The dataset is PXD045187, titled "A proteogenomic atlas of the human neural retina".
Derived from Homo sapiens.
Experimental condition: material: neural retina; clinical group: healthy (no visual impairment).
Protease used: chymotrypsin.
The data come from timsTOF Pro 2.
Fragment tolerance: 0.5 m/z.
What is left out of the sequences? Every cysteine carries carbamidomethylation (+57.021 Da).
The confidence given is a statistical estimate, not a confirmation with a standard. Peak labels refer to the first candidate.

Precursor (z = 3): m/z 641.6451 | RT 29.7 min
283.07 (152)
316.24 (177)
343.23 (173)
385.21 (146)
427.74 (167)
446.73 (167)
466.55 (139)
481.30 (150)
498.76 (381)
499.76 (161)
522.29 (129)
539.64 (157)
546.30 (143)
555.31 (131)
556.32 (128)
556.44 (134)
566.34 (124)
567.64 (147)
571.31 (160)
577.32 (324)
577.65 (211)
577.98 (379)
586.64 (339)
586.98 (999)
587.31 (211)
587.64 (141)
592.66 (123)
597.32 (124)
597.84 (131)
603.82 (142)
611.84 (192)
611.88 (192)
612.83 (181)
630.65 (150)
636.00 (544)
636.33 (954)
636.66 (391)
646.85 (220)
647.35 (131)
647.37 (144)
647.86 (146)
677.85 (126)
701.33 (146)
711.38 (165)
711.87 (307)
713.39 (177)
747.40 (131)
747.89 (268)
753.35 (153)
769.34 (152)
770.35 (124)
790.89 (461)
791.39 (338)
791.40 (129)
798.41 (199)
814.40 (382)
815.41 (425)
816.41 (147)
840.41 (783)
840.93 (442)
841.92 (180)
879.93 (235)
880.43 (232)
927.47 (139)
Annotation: [(701.33, "y5"), (814.40, "y6"), (927.47, "y7"), (577.98, "y9++"), (790.89, "y12++"), (840.41, "y13++"), (343.23, "b3"), (769.34, "b6"), (385.21, "b6++"), (498.76, "b8++"), (611.84, "b10++"), (586.98, "b14+++"), (555.31, "b9++ or y4-NH3"), (636.00, "parent-H2O+++")]
ID: DKVCEHLNLLEKDYF (prob. 0.99)
Monoisotopic mass: 1921.9244 Da
Error: -5.7 ppm
Bonds covered: 7 of 14